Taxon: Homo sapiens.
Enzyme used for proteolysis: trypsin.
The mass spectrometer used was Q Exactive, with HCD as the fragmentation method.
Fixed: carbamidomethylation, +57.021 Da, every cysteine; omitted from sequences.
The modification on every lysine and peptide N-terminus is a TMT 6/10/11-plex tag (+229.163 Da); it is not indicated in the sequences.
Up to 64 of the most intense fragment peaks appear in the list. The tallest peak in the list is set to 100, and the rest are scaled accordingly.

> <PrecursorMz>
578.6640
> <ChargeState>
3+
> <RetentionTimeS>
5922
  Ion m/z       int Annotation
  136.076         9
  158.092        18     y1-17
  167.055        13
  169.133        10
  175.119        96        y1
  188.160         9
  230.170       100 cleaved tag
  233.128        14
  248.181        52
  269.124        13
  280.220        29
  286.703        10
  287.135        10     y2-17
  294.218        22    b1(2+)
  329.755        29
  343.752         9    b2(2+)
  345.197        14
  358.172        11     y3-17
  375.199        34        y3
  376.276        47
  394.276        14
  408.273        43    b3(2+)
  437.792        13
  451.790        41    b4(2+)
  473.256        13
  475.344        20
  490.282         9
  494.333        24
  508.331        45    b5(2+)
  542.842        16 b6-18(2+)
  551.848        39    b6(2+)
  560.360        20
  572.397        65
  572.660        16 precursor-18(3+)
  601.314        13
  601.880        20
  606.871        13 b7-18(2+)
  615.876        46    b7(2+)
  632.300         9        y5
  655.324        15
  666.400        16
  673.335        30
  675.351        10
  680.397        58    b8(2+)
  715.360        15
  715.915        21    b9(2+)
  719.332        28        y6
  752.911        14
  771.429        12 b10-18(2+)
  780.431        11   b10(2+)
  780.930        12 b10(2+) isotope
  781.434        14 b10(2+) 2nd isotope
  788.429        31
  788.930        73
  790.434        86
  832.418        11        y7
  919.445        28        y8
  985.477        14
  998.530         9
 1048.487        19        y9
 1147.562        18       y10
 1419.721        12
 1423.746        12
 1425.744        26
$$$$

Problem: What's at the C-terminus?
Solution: It is arginine (R).

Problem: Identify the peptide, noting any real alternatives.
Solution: KVESLSQEAER
Reliability: 99%
Other candidates: n/a

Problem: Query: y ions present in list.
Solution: y1, y3, y5, y6, y7, y8, y9 and y10.

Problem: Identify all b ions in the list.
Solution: b1, b2, b3, b4, b5, b6, b7, b8, b9 and b10.